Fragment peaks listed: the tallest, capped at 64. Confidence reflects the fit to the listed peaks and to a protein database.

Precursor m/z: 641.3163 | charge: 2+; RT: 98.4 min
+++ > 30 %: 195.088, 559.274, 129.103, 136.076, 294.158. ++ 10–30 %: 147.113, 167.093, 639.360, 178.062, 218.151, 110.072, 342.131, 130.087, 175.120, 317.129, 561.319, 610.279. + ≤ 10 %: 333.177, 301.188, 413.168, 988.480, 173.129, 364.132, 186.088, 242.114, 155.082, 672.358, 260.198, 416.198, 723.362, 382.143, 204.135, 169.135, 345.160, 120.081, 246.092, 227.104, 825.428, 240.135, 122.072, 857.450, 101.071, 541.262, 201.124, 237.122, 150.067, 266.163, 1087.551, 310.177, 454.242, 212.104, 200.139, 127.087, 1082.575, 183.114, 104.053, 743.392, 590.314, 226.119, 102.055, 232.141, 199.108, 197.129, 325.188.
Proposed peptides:
* GHVMNALPEDAK (99%)
Modifications: none
Formula: C54H88N16O18S
Precursor mass error: -0.2 ppm
Share of listed intensity explained: 67%
Bonds covered: 8 of 11
Precursor neutral mass: 1280.618 Da
Residues whose order the peaks leave open: G1-H2, M4-N5, P8-E9
Fragment assignments: 147.11: y1, 218.15: y2, 333.18: y3, 559.27: y5, 672.36: y6, 743.39: y7, 988.48: y9, 1087.55: y10, 195.09: b2, 294.16: b3, 610.28: b6, 723.36: b7, 129.10: y1-H2O, 130.09: y1-NH3, 200.14: y2-H2O, 201.12: y2-NH3, 541.26: y5-H2O, 167.09: a2, 266.16: a3, 186.09: int. NA, 199.11: int. PE-CO, 227.10: int. PE, 246.09: int. MN, 317.13: int. MNA, 342.13: int. PED, 345.16: int. VMN, 413.17: int. PEDA, 416.20: int. VMNA, 102.06: immonium E, 104.05: immonium M, 110.07: immonium H

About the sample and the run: Experimental condition: organism: human gut metagenome; material: feces; clinical group: healthy. Proteolysis: trypsin. Fragmentation: HCD; instrument: orbitrap.